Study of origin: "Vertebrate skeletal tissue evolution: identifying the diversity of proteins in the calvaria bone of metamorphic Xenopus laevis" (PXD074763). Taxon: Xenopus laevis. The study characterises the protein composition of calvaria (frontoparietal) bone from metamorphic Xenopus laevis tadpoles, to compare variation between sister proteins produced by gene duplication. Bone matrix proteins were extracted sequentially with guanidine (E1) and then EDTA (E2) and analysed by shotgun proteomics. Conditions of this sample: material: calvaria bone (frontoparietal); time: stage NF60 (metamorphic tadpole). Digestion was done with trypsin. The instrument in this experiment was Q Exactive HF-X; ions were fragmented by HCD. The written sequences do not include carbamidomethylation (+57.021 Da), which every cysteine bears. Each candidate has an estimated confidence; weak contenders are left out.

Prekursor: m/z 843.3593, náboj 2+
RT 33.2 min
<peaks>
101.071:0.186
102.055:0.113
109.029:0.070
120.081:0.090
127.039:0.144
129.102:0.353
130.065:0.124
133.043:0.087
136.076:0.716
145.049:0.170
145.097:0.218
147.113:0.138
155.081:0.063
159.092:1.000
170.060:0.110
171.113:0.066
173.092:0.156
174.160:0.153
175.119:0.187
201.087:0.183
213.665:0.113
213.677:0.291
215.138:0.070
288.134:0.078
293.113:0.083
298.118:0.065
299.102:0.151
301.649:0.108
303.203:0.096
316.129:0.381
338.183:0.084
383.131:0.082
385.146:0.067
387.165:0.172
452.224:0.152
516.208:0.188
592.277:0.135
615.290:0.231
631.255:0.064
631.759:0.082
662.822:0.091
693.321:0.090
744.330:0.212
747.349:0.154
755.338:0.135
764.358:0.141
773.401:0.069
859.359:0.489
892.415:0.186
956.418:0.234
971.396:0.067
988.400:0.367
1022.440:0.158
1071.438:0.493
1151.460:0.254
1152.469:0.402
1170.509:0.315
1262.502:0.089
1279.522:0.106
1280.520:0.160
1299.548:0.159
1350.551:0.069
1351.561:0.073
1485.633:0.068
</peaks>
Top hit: AEWEVDSNYCEGVK (very strong)
Modifications: only the fixed ones; Chemical formula: C72H104N18O27S; Precursor error: +0.1 ppm; Bond coverage: 9 of 13; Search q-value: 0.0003; Order taken from the database: A1-E2, S7-N8, C10-E11, G12-V13
Peak labels: 102.055 = immonium E, 129.102 = y1-H2O, 133.043 = immonium C(cam), 136.076 = immonium Y, 147.113 = y1, 159.092 = immonium W, 173.092 = a2, 201.087 = b2, 303.203 = y3, 387.165 = b3, 516.208 = b4, 592.277 = y5, 755.338 = y6, 956.418 = y8, 1071.438 = y9, 1170.509 = y10, 1299.548 = y11, 1485.633 = y12